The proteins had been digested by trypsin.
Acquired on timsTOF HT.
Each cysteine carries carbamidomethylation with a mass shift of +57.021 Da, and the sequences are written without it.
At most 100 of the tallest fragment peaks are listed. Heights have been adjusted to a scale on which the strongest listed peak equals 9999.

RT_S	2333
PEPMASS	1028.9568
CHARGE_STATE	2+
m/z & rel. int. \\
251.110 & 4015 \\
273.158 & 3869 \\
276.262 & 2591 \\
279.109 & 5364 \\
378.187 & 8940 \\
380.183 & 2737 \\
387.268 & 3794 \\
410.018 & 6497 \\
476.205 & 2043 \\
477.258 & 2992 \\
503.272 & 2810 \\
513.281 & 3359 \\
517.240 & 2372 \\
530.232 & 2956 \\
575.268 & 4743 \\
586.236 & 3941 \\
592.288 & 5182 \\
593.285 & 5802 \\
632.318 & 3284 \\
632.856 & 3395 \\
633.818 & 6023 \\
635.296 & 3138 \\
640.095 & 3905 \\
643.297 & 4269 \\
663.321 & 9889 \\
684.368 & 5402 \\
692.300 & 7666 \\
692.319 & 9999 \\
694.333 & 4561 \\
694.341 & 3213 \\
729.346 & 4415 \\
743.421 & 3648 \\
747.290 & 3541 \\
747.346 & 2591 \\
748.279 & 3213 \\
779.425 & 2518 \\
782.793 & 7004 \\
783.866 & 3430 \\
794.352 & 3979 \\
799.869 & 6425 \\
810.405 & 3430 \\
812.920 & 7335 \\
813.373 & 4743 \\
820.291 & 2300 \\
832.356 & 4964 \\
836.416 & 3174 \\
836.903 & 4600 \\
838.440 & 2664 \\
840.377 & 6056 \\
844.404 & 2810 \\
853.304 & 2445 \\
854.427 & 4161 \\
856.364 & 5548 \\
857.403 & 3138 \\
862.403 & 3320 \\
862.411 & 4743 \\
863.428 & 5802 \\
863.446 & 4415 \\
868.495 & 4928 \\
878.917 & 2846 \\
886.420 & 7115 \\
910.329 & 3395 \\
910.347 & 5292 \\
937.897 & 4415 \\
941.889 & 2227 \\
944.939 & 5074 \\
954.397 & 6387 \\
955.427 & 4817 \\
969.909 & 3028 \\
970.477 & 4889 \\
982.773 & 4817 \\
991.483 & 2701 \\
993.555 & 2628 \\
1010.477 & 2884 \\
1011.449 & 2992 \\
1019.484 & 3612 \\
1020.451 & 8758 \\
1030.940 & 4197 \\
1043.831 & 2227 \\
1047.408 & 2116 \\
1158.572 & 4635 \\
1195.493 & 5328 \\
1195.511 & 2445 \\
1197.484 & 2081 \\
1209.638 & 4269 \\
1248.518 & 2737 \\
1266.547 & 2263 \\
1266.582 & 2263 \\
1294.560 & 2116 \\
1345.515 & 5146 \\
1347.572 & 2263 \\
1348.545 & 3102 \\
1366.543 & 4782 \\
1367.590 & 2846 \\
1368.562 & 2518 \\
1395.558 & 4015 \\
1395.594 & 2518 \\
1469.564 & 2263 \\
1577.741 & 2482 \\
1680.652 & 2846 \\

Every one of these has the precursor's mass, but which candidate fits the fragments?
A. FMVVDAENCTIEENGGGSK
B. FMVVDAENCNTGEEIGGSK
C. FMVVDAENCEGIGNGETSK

C (FMVVDAENCEGIGNGETSK). In terms of matched b and y ions, the counts are 7 for A, 7 for B and 11 for C.

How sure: confident, 99%
Peak annotations: y(6) (635.296), y(7) +G (692.319), y(9) +GI (862.411), y(10) +E (991.483), y(16)^2 (840.377), y(18)^2 +MV (955.427), b(3) +FMV (378.187), b(4) +V (477.258), b(5) +D (592.288), b(6) +A (663.321), b(10) (1195.493), y(9)-H2O (844.404), y(12)-NH3 (1248.518), b(12)-H2O (1347.572), b(12)-NH3 (1348.545), parent-NH3^2 (1020.451)